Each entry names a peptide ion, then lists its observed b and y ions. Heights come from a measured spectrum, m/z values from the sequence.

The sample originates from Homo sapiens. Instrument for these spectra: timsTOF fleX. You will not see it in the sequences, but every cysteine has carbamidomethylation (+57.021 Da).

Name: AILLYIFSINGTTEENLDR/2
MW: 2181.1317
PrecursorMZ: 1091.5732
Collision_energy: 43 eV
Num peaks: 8
411.297 43 b4
517.273 100 y4
574.360 47 b5
687.444 70 b6
834.512 61 b7
876.406 81 y7
921.544 61 b8
977.453 50 y8

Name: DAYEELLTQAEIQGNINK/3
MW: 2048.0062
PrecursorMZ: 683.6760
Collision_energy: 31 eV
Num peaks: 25
261.156 66 y2
337.185 60 y6++
479.177 36 b4
488.283 35 y4
493.767 59 y9++
545.304 100 y5
557.796 92 y10++
608.220 42 b5
608.320 99 y11++
664.862 61 y12++
673.363 39 y6
721.304 37 b6
721.404 37 y13++
785.925 49 y14++
786.447 62 y7
834.388 99 b7
850.447 62 y15++
915.489 48 y8
935.436 45 b8
986.527 75 y9
1063.494 45 b9
1134.531 34 b10
1215.633 25 y11
1263.574 34 b11
1328.717 35 y12

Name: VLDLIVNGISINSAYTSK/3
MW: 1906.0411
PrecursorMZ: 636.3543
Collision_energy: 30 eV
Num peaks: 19
328.187 24 b3
441.271 32 b4
498.256 22 y4
554.355 28 b5
569.293 29 y5
627.820 30 y12++
653.423 28 b6
656.325 25 y6
767.466 19 b7
770.368 100 y7
790.438 22 y15++
824.488 52 b8
883.452 16 y8
937.572 29 b9
970.484 41 y9
1140.589 9 y11
1254.632 14 y12
1353.701 25 y13
1466.785 16 y14

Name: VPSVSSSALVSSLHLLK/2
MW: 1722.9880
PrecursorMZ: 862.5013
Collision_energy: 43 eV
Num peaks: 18
373.281 60 y3
383.229 47 b4
470.261 47 b5
510.340 42 y4
557.293 47 b6
623.424 31 y5
644.325 100 b7
710.456 41 y6
715.362 38 b8
797.488 52 y7
828.446 43 b9
896.556 50 y8
927.515 30 b10
1014.547 15 b11
1080.678 59 y10
1167.710 34 y11
1254.742 31 y12
1341.774 29 y13

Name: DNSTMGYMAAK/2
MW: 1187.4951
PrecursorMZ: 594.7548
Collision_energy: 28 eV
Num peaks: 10
230.077 53 b2
289.187 100 y3
317.109 54 b3
420.228 25 y4
583.291 39 y5
640.312 53 y6
771.353 43 y7
872.400 37 y8
959.432 66 y9
971.360 10 b9

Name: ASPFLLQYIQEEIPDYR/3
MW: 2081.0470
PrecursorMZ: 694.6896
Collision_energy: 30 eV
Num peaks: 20
275.635 79 y4++
338.182 51 y2
403.198 23 b4
453.209 27 y3
516.282 62 b5
525.249 60 y8++
550.262 100 y4
581.791 50 y9++
629.366 34 b6
663.322 70 y10++
663.346 34 y5
727.352 71 y11++
757.424 77 b7
792.389 56 y6
920.488 27 b8
921.431 53 y7
1033.572 43 b9
1049.490 41 y8
1290.673 30 b11
1325.637 44 y10